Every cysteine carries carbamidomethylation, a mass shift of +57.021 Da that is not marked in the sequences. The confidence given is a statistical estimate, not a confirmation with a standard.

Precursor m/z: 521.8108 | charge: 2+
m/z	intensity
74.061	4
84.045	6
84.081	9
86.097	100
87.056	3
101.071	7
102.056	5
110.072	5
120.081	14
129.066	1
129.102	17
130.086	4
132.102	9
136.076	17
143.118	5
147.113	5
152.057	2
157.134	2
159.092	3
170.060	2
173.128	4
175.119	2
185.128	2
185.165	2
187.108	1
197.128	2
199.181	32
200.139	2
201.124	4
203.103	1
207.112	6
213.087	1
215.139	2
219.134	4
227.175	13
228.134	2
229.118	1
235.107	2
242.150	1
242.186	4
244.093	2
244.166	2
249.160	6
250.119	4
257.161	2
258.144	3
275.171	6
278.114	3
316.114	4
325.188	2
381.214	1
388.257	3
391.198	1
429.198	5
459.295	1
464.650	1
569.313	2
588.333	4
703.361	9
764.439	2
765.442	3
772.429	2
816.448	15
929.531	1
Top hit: LLIDEAIQK, very high, 99%
Molecular formula: C47H83N11O15; Calculated monoisotopic mass: 1041.6070 Da; Precursor error: +0.0 ppm; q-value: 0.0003; Source protein: Serine--tRNA ligase, cytoplasmic (Sars1, P26638); Residues: 108-116; Organism: Mus musculus; Precursor neutral mass: 1041.607 Da; Stretches of unproven order: none
Explained peaks:
m/z 147.113: y1
m/z 275.171: y2
m/z 388.257: y3
m/z 459.295: y4
m/z 588.333: y5
m/z 703.361: y6
m/z 816.448: y7
m/z 929.531: y8
m/z 227.175: b2
m/z 129.102: y1-H2O
m/z 130.086: y1-NH3
m/z 257.161: y2-H2O
m/z 258.144: y2-NH3
m/z 199.181: a2
m/z 157.134: internal-AI-CO
m/z 185.128: internal-AI
m/z 201.124: internal-ID-CO
m/z 229.118: internal-ID
m/z 242.150: internal-IQ
m/z 316.114: internal-DEA
m/z 429.198: internal-IDEA
m/z 84.045: immonium E-H2O
m/z 84.081: immonium K-NH3
m/z 86.097: immonium L/I
m/z 101.071: immonium Q
m/z 102.056: immonium E

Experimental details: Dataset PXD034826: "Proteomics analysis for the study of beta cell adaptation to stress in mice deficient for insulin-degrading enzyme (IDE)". The sample is from Mus musculus. The sample: strain: NOD; material: pancreatic islets. Digested with trypsin. Acquired on timsTOF. Note that fragments of known charge are reported as if singly charged.